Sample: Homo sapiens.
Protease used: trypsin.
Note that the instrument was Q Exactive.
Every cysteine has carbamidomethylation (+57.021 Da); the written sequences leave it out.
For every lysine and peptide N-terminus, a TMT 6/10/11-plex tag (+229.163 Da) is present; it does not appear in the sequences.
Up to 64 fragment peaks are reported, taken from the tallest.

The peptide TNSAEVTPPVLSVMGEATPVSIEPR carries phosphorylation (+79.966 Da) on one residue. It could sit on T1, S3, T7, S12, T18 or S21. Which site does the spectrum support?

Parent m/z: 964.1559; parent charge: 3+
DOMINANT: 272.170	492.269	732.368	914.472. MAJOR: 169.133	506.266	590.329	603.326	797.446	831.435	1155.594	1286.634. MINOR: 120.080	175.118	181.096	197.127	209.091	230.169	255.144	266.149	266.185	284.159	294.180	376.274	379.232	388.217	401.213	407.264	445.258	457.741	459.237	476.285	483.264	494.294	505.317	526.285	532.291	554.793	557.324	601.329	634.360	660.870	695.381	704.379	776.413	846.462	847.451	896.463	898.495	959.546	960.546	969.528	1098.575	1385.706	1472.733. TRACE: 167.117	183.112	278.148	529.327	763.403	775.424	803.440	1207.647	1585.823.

The fragment evidence, b4 at 603.326, b5 at 732.368 and b6 at 831.435, agrees with T7 but not with S3. What is seen for y14 at 1472.733 and y15 at 1585.823 fits T7 and does not fit S12. For b4 at 603.326, b5 at 732.368 and b6 at 831.435, T7 gives a match and placement on T1 gives none. The site turns out to be T7: TNSAEVT[+79.9663]PPVLSVMGEATPVSIEPR.

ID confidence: confident
Assignments: y1 = 175.118 | y2 = 272.170 | y3 = 401.213 | y5 = 601.329 | y7 = 797.446 | y8 = 898.495 | y9 = 969.528 | y10 = 1098.575 | y11 = 1155.594 | y12 = 1286.634 | y13 = 1385.706 | y14 = 1472.733 | y15 = 1585.823 | b2 = 445.258 | b3 = 532.291 | b4 = 603.326 | b5 = 732.368 | b6 = 831.435 | y2-NH3 = 255.144 | b7-H3PO4 = 914.472 | b10-H3PO4 = 1207.647 | a6 = 803.440 | int PV-CO = 169.133 | int PV = 197.127 | int PVS-H2O = 266.149 | int PVS = 284.159 | int PPV = 294.180 | int PPVL = 407.264 | int PPVLS = 494.294 | int PVSIE = 526.285 | tag ion = 230.169